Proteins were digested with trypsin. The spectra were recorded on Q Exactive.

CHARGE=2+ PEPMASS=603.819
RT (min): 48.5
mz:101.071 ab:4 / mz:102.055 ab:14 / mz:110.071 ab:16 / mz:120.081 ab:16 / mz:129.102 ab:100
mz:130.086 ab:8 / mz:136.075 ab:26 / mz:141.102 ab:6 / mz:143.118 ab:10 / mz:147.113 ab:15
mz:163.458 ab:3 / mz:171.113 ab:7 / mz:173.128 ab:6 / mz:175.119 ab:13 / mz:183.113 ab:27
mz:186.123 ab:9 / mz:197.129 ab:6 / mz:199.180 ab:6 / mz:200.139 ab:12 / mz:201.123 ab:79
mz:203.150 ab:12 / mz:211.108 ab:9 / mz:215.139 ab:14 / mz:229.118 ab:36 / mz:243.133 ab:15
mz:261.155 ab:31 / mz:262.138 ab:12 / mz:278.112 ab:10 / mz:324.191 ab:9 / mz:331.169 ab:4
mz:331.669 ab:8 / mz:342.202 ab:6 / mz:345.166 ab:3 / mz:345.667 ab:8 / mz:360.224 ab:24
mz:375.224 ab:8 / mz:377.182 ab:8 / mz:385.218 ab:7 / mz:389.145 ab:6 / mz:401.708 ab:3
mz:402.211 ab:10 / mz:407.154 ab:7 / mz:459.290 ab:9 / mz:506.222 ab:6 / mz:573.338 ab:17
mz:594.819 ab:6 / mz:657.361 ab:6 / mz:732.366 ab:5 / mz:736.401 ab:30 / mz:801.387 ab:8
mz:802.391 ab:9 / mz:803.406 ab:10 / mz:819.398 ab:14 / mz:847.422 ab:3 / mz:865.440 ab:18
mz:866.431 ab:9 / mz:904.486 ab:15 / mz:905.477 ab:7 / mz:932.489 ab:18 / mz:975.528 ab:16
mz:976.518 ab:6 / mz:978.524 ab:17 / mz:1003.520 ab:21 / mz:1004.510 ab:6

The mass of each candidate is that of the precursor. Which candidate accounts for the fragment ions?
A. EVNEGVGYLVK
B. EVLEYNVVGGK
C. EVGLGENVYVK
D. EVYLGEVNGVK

Answer: B

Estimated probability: 90%
Identified fragments:
- a1+, 102.055
- y1-H2O+, 129.102
- y1-NH3+, 130.086
- imm Y, 136.075
- y1+, 147.113
- y2-H2O+, 186.123
- a2+, 201.123
- b2-H2O+, 211.108
- LE-CO internal, 215.139
- b2+, 229.118
- LE internal, 243.133
- y3+, 261.155
- YN internal, 278.112
- b3-H2O+, 324.191
- b3+, 342.202
- y4+, 360.224
- YNV internal, 377.182
- EYN-H2O internal, 389.145
- EYN internal, 407.154
- y5+, 459.290
- EYNV internal, 506.222
- y6+, 573.338
- parent-H2O++, 594.819
- y7+, 736.401
- b7+, 847.422
- y8+, 865.440
- y9+, 978.524
- b9+, 1003.520